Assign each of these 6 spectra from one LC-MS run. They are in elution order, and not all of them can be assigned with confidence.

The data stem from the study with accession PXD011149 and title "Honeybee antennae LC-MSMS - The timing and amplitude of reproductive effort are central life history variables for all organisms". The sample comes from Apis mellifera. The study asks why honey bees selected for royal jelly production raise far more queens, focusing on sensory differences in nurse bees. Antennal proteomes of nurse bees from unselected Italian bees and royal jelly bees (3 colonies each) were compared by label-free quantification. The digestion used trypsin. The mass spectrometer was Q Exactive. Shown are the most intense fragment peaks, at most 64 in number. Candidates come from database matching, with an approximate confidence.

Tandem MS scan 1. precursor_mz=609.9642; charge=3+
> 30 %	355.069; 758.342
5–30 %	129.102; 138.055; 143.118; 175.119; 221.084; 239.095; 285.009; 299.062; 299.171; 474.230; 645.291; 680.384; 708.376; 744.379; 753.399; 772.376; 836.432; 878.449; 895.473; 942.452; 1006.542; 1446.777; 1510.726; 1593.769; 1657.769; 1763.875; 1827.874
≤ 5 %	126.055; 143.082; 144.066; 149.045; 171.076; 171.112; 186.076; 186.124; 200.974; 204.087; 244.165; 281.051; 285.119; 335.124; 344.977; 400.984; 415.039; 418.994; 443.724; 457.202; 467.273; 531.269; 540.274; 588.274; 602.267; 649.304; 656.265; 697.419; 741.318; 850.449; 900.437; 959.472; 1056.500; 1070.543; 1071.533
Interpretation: GLM[+15.9949]GRP[+15.9949]GAP[+15.9949]GKP[+15.9949]GNP[+15.9949]GER
Confidence: 70%
Fragment ions: 143.08 -> internal P[+15.9949]G-CO, 143.12 -> a2, 171.08 -> internal P[+15.9949]G, 171.11 -> b2, 175.12 -> y1, 186.12 -> internal GK, 285.12 -> internal P[+15.9949]GN, 299.17 -> internal P[+15.9949]GK, 443.72 -> y8²⁺, 457.20 -> y4-NH3, 467.27 -> b5-CH4SO, 474.23 -> y4, 531.27 -> b5, 540.27 -> internal P[+15.9949]GAP[+15.9949]GK, 588.27 -> y5, 645.29 -> y6, 649.30 -> y13²⁺, 708.38 -> b8-CH4SO, 741.32 -> y7-NH3, 744.38 -> a8, 758.34 -> y7, 772.38 -> b8, 878.45 -> b10-CH4SO, 942.45 -> b10, 1006.54 -> b11-CH4SO, 1056.50 -> y10, 1070.54 -> b11, 1510.73 -> y15, 1593.77 -> y16-CH4SO, 1657.77 -> y16, 1827.87 -> prec

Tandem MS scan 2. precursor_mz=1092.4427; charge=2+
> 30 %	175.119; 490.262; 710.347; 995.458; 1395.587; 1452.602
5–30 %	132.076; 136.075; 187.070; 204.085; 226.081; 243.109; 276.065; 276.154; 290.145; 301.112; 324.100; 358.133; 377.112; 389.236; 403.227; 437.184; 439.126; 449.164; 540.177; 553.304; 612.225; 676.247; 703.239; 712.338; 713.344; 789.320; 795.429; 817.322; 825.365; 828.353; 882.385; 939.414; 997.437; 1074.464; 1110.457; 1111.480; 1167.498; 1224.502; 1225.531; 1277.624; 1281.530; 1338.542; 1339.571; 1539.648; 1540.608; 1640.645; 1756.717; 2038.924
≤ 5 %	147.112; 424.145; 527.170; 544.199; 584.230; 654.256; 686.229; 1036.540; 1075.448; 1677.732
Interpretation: GENQDTSGGGGGGNGGGN[+0.9840]GYSLDR
Confidence: 98%
Fragment ions: 136.08 -> Imm-Y, 175.12 -> y1, 187.07 -> b2, 243.11 -> internal NQ, 290.15 -> y2, 301.11 -> b3, 358.13 -> internal NQD, 403.23 -> y3, 490.26 -> y4, 527.17 -> b5-NH3, 544.20 -> b5, 710.35 -> y6, 825.37 -> y7, 882.39 -> y8, 939.41 -> y9, 1167.50 -> y12, 1224.50 -> y13, 1281.53 -> y14, 1338.54 -> y15, 1395.59 -> y16, 1452.60 -> y17, 1539.65 -> y18

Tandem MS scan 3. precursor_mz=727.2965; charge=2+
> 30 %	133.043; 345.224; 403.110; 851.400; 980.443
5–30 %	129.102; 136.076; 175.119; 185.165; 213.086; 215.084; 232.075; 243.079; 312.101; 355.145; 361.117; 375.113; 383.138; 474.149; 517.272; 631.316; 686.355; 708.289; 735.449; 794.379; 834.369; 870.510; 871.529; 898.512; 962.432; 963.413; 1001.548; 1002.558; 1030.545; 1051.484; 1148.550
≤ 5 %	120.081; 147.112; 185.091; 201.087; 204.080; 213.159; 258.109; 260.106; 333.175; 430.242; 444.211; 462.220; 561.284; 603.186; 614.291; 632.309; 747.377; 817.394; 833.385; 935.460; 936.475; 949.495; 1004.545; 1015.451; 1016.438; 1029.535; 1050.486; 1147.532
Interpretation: no reliable match

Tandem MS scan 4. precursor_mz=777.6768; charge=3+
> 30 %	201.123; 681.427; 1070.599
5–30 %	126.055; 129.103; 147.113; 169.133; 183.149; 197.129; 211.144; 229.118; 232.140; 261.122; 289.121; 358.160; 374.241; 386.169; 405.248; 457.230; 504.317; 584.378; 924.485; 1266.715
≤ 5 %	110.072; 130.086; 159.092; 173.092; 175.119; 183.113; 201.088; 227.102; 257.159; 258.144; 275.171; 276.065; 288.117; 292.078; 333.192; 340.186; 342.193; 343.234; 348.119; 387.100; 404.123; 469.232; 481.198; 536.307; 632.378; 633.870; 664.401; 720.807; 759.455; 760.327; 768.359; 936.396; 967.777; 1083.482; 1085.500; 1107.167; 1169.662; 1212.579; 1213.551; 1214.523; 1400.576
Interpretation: DIEVMC[+57.0215]QDC[+57.0215]DNGDPPPIVQK picked at isotope +1
Confidence: 85%
Fragment ions: 129.10 -> y1-H2O, 130.09 -> y1-NH3, 147.11 -> y1, 201.12 -> a2, 229.12 -> b2, 257.16 -> y2-H2O, 258.14 -> y2-NH3, 275.17 -> y2, 358.16 -> b3, 374.24 -> y3, 404.12 -> internal C[+57.0215]QD, 405.25 -> internal PPPI, 457.23 -> b4, 504.32 -> internal PPPIV, 584.38 -> y5, 632.38 -> internal PPPIVQ, 664.40 -> y6-NH3, 681.43 -> y6

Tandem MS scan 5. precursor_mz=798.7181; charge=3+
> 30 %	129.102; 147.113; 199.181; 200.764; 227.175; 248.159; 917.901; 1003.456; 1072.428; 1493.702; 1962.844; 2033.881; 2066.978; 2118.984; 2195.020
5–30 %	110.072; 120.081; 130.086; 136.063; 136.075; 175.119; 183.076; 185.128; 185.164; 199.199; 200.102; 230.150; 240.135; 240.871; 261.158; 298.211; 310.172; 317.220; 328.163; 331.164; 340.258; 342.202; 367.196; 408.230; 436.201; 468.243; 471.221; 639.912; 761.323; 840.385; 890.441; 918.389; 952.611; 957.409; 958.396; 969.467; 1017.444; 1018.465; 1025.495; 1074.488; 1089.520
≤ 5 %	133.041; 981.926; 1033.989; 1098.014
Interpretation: AQQELEEAEERADLAEQAITK with a sodium ion in place of a proton (+21.982 Da); the site is not settled
Confidence: 40%
Fragment ions: 129.10 -> y1-H2O, 130.09 -> y1-NH3, 147.11 -> y1, 183.08 -> b2-NH3, 185.13 -> internal LA, 200.10 -> b2, 230.15 -> y2-H2O, 248.16 -> y2, 328.16 -> b3, 761.32 -> b13²⁺, 917.90 -> b16²⁺, 969.47 -> y17²⁺, 981.93 -> b17²⁺, 1017.44 -> b18²⁺, 1025.50 -> y18-NH3²⁺, 1033.99 -> y18²⁺, 1089.52 -> y19-NH3²⁺, 1098.01 -> y19²⁺, 1962.84 -> b17, 2033.88 -> b18, 2066.98 -> y18, 2195.02 -> y19

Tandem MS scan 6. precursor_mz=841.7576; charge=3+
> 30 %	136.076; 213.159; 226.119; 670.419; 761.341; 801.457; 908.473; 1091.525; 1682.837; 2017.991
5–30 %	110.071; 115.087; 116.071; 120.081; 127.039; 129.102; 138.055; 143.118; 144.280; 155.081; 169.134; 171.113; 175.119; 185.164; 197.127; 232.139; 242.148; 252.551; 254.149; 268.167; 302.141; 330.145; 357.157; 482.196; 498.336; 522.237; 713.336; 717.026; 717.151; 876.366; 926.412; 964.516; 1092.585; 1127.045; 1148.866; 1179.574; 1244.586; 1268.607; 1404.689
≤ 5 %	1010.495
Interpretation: LGTAYSDPVIATGYGAYMATPILR, carrying a sodium ion in place of a proton (+21.982 Da) at an undetermined site
Confidence: 40%
Fragment ions: 136.08 -> Imm-Y, 143.12 -> a2, 171.11 -> b2, 175.12 -> y1, 254.15 -> b3-H2O, 498.34 -> y4, 670.42 -> y6, 801.46 -> y7, 926.41 -> b9, 964.52 -> y8, 1092.59 -> y10, 1268.61 -> b13, 2017.99 -> y19